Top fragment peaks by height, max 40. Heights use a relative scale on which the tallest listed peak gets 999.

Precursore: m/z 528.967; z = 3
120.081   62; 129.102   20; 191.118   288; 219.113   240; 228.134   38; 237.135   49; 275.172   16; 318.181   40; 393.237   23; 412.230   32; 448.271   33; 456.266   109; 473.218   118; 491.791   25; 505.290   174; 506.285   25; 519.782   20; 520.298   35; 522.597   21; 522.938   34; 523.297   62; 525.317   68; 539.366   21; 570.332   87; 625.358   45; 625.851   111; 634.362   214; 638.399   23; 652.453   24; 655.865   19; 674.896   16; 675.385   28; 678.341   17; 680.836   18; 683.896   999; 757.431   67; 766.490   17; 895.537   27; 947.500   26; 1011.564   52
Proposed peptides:
- AFVQKPEFIIHQK	99%
PTMs: none
Assigned peaks:
| m/z | ion |
|---|---|
| 120.081 | F immonium |
| 129.102 | y1-H2O |
| 191.118 | a2 |
| 219.113 | b2 |
| 228.134 | internal VQ |
| 275.172 | y2 |
| 318.181 | b3 |
| 393.237 | y6^2 |
| 412.230 | y3 |
| 456.266 | y11^3 |
| 505.290 | y12^3 |
| 506.285 | y8^2 |
| 523.297 | precursor-NH3^3 |
| 525.317 | y4 |
| 570.332 | y9^2 |
| 625.358 | y10-H2O^2 |
| 625.851 | y10-NH3^2 |
| 634.362 | y10^2 |
| 638.399 | y5 |
| 655.865 | b11^2 |
| 674.896 | y11-H2O^2 |
| 675.385 | y11-NH3^2 |
| 683.896 | y11^2 |
| 757.431 | y12^2 |
| 947.500 | b8 |
| 1011.564 | y8 |

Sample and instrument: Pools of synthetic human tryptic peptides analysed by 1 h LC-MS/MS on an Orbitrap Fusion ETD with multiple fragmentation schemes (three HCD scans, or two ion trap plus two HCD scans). Experimental condition: run type: standard. Fragmentation was carried out by HCD. Source: synthetic peptides.